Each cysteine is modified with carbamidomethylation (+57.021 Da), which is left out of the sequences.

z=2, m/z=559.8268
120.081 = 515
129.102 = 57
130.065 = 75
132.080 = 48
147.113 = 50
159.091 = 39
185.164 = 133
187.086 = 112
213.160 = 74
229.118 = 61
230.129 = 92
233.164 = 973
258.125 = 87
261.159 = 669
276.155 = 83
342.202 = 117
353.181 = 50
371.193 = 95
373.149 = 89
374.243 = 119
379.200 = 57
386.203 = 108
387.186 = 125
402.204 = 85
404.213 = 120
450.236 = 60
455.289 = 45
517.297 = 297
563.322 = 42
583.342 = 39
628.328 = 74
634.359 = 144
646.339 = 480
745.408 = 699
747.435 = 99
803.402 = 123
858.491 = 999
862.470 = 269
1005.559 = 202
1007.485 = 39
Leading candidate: LFLVQ(deam)LQEK (prob. 0.99)
Modifications: deamidation on Q5
Calculated mass: 1117.6383 Da
Error: +0.7 ppm
Cleavages seen: 8 of 8
Protein's organism: Homo sapiens
Stretches of unproven order: none
Fragment assignments:
m/z 120.081: Imm-F
m/z 129.102: y_1-H2O+
m/z 147.113: y_1+
m/z 185.164: internal LV-CO
m/z 213.160: internal LV
m/z 229.118: internal VQ(deam)
m/z 233.164: a_2+
m/z 261.159: b_2+
m/z 276.155: y_2+
m/z 342.202: internal LVQ(deam)
m/z 371.193: internal Q(deam)LQ
m/z 374.243: b_3+
m/z 386.203: y_3-H2O+
m/z 387.186: y_3-NH3+
m/z 404.213: y_3+
m/z 455.289: internal LVQ(deam)L
m/z 517.297: y_4+
m/z 628.328: y_5-H2O+
m/z 646.339: y_5+
m/z 745.408: y_6+
m/z 858.491: y_7+
m/z 1005.559: y_8+

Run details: Source species: Homo sapiens. Sample details: run type: fraction series; strain: HEK293; material: cells; fraction: 11. The protein sample was treated with trypsin for digestion. The fragmentation method was HCD.